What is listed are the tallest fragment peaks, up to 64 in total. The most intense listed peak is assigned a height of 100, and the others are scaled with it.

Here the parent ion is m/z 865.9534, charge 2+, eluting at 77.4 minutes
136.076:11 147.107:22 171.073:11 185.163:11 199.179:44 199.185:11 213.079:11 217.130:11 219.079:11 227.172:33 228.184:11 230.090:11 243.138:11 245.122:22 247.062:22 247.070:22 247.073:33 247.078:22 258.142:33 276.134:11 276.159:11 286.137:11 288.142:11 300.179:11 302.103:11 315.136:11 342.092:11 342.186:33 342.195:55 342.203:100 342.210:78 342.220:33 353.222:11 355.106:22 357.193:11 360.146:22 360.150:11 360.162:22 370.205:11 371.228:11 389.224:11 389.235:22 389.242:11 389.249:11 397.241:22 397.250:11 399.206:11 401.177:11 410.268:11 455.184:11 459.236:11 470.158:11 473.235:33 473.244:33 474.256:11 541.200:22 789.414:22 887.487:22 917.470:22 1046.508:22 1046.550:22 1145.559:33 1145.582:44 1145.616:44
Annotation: 276.16 -> y2+ +EK, 389.24 -> y3+ +L, 789.41 -> y7+, 917.47 -> y8+ +Q, 459.24 -> y8++, 1046.51 -> y9+ +E, 1145.56 -> y10+ +V, 227.17 -> b2+ +LI, 342.20 -> b3+ +D, 473.24 -> b4+ +M, 258.14 -> y2-H2O+, 371.23 -> y3-H2O+, 199.18 -> a2+, 302.10 -> int DDA, 360.16 -> int IDM
Putative peptide: LIDMIVEQDDAVLEK, 99%
PTMs: none | Molecular formula: C75H127N17O27S | Calculated mass: 1729.8808 Da | Error: +6.6 ppm | Matched intensity: 31% | Bond coverage: 9 of 14 | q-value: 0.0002 | Protein: Elongation factor G, chloroplastic (CHLRE_02g076250v5, A0A2K3E076) | Position in protein: 293-307 | Order not shown by the fragments: D9-V12, E14-K15

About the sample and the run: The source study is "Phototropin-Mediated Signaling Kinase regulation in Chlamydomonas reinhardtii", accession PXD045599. Material from Chlamydomonas reinhardtii was analysed. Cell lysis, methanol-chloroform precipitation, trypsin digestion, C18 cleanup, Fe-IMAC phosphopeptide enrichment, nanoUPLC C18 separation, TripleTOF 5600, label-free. Proteolysis was carried out with trypsin. What were the spectra measured on? TripleTOF 5600.